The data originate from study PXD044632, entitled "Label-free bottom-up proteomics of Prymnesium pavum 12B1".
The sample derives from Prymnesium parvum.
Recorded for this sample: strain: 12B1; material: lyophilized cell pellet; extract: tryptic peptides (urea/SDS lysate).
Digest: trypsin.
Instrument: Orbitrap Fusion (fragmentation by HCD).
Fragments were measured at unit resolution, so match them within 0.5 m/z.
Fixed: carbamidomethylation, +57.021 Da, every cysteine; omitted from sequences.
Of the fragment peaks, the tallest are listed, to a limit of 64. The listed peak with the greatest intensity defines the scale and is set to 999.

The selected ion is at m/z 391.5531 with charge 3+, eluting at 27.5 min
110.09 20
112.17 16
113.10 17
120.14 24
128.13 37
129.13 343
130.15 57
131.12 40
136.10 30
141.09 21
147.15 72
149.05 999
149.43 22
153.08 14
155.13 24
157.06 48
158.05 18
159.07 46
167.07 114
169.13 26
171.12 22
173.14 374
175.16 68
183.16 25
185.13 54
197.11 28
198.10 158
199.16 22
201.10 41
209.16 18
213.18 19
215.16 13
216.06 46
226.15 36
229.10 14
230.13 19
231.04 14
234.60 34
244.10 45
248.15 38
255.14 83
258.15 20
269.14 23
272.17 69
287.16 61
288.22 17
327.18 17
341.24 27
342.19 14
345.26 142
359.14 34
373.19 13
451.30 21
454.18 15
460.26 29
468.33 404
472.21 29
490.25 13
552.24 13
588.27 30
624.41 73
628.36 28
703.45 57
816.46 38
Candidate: TVGVIDKDPTK, 99%
Modified residues: none
Formula: C51H89N13O18
Matched intensity: 28%
Backbone bonds with an ion: 9 of 10
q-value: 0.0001
Protein match: Aldehyde-alcohol dehydrogenase (AB1Y20_021658, A0AB34JLU9)
Organism: Prymnesium parvum
Residues whose order the peaks leave open: T1-V2
Peak annotations:
y1-18 129.13
y1 147.15
a2 173.14
b2-18 183.16
b2 201.10
y2 248.15
b3 258.15
y3 345.26
y4 460.26
y5 588.27
y6 703.45
y7 816.46